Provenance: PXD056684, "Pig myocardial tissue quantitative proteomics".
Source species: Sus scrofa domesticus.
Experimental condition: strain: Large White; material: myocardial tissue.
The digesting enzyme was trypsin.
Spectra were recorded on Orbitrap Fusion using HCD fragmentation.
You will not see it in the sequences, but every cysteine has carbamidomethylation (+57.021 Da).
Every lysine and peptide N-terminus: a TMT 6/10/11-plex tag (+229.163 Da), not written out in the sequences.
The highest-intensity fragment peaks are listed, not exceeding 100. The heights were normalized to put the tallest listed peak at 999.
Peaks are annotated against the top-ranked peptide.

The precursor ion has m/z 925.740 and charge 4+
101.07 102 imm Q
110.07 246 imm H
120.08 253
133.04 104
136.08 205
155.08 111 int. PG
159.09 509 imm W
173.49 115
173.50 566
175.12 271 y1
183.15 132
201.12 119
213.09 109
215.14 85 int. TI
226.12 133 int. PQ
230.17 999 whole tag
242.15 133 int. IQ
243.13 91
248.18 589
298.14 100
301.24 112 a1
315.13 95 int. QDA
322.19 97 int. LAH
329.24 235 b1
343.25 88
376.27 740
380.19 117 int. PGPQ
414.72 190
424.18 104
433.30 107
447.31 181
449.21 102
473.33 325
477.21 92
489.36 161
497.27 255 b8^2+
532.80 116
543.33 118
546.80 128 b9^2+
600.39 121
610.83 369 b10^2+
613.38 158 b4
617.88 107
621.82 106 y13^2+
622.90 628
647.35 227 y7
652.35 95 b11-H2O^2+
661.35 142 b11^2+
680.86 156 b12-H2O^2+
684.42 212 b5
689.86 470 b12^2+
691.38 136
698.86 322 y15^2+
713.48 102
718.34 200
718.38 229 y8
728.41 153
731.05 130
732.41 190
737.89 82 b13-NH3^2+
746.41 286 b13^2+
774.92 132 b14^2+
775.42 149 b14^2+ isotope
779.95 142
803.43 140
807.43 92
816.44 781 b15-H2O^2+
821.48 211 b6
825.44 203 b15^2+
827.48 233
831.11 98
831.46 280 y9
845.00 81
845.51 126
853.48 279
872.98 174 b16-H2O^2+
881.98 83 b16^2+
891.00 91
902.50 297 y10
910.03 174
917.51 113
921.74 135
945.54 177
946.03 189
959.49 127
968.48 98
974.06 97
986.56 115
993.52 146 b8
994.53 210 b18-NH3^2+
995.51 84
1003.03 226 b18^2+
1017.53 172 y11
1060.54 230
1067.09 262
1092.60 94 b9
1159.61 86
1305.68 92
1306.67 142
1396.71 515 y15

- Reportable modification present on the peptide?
  No, none.

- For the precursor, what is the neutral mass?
  Applying (m/z − 1.00728) × 4 yields 3698.931 Da.

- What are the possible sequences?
  VGNLAHGDVQTGLGTIQNWLPGPQDAIAGGLASSR [very strong]

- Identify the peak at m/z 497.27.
  The m/z 497.27 peak is b8^2+, meaning the first 8 residues (VGNLAHGD), charge 2+.

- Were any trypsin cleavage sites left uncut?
  No site was missed.